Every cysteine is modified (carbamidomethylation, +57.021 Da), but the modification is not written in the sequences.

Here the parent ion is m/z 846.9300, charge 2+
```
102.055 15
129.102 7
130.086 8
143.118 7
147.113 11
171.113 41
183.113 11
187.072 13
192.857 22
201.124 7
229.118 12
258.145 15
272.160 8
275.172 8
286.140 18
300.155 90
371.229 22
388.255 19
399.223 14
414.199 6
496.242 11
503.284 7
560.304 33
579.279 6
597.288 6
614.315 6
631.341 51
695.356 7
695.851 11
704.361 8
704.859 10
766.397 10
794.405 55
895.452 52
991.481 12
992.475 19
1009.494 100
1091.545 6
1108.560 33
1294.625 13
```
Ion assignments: 147.113 is y1, 275.172 is y2, 388.255 is y3, 503.284 is y4, 560.304 is y5, 631.341 is y6, 794.405 is y7, 895.452 is y8, 1009.494 is y9, 1108.560 is y10, 1294.625 is y12, 704.361 is y13²⁺, 286.140 is b2, 399.223 is b3, 129.102 is y1-H2O, 130.086 is y1-NH3, 614.315 is y6-NH3, 991.481 is y9-H2O, 992.475 is y9-NH3, 496.242 is y9-H2O²⁺, 1091.545 is y10-NH3, 695.356 is y13-H2O²⁺, 695.851 is y13-NH3²⁺, 258.145 is a2, 371.229 is a3, 143.118 is internal LG-CO, 171.113 is internal LG, 187.072 is internal GE, 201.124 is internal EV-CO, 229.118 is internal EV, 300.155 is internal LGE, 414.199 is internal GDLQ, 102.055 is imm(E), 704.859 is y13²⁺+i
Leading candidate: [Acetyl]-DKLGEVNTYAGDLQK
Reliability: leaning, 80%
Competing matches: DK[Acetyl]LGEVNTYAGDLQK (doubtful, 5%)
Protein: Apolipoprotein A-IV (APOA4, P06727)
Position in protein: 64-78
Observed mass: 1691.845 Da

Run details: Origin (species): Homo sapiens. Recorded for this sample: extract: depleted plasma, basic reversed-phase peptide fraction; fraction: 4. The data were collected using HCD fragmentation.